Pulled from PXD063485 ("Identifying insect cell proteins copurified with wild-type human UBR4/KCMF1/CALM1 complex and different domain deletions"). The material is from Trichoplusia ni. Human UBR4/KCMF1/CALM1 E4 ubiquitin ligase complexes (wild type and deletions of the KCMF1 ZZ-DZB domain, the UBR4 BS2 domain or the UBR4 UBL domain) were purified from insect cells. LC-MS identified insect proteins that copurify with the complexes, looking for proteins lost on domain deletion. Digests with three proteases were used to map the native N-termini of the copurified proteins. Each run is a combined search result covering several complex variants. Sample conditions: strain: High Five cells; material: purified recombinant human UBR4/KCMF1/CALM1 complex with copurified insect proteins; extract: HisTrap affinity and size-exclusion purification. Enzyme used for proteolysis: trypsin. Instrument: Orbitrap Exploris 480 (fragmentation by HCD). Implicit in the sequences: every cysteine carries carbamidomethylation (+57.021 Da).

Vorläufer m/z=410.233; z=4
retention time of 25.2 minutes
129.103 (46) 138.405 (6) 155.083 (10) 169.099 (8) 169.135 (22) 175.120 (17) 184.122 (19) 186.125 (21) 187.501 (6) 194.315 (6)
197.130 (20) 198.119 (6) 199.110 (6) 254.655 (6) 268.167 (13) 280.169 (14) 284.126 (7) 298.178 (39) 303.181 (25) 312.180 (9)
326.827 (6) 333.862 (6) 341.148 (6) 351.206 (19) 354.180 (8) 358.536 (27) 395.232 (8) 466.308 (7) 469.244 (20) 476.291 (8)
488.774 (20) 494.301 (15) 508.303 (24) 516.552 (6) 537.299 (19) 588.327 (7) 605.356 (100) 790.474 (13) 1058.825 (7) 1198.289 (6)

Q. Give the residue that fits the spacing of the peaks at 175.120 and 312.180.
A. Difference 137.060, in line with histidine (H) (residue mass 137.059).

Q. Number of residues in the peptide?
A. 16 residues long.

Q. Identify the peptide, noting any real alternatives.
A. PVTPVAPGEGKPPVHR (prob. 0.99)

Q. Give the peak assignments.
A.
* 175.120 = y1
* 312.180 = y2
* 508.303 = y4
* 254.655 = y4^2
* 605.356 = y5
* 303.181 = y5^2
* 790.474 = y7
* 488.774 = y9^2
* 537.299 = y10^2
* 358.536 = y10^3
* 197.130 = b2
* 298.178 = b3
* 395.232 = b4
* 494.301 = b5
* 588.327 = y5-NH3
* 280.169 = b3-H2O
* 476.291 = b5-H2O
* 169.135 = a2
* 466.308 = a5
* 155.083 = internal-PG
* 169.099 = internal-AP
* 186.125 = internal-GK
* 199.110 = internal-TP
* 268.167 = internal-PVA
* 284.126 = internal-PGE
* 341.148 = internal-PGEG
* 469.244 = internal-PGEGK

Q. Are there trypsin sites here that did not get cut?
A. Zero.

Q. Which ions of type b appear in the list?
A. b2, b3, b4 and b5.